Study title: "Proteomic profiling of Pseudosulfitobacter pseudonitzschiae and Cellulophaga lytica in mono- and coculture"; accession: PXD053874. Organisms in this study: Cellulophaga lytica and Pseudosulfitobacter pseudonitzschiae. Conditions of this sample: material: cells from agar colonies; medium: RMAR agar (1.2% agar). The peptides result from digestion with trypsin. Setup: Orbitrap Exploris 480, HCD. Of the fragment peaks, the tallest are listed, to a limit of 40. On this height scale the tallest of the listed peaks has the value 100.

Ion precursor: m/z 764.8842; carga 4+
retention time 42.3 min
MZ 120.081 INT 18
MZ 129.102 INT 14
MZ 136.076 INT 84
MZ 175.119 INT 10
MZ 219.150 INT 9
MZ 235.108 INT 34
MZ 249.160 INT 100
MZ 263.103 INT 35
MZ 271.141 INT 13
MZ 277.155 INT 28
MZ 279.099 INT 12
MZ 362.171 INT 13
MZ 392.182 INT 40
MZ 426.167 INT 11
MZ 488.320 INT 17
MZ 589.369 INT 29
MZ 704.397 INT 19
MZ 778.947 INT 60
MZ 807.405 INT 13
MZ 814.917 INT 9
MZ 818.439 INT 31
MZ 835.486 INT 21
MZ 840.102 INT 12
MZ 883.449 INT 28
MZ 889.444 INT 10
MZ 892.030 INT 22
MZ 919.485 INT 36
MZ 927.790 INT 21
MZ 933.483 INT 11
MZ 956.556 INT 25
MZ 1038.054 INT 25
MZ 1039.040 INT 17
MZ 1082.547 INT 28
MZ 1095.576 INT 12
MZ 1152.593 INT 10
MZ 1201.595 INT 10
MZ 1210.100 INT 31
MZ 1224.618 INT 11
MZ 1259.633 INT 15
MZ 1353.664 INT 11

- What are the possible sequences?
  #1 LYDFVDDNPLVHFKEAAYTNDTSIIR [high]

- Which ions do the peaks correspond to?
  175.12 → y1
488.32 → y4
589.37 → y5
704.40 → y6
818.44 → y7
919.49 → y8
1082.55 → y9
1224.62 → y11
1353.66 → y12
814.92 → y14++
883.45 → y15++
1038.05 → y18++
1152.59 → y20++
1210.10 → y21++
1259.63 → y22++
277.16 → b2
392.18 → b3
1201.60 → y21-NH3++
249.16 → a2
235.11 → int. AY
263.10 → int. DF
279.10 → int. YD
362.17 → int. DFV
426.17 → int. YDF
120.08 → imm F
136.08 → imm Y

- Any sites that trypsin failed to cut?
  The peptide has 1, after K14.

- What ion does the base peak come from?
  The signal at m/z 249.160 is annotated a2: the first 2 residues (LY), charge 1+, minus CO.

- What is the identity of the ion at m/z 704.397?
  The annotation at m/z 704.397 is y6, which stands for the last 6 residues (DTSIIR), charge 1+.

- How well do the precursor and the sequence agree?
  The computed m/z is 764.8805; the error is therefore +4.9 ppm.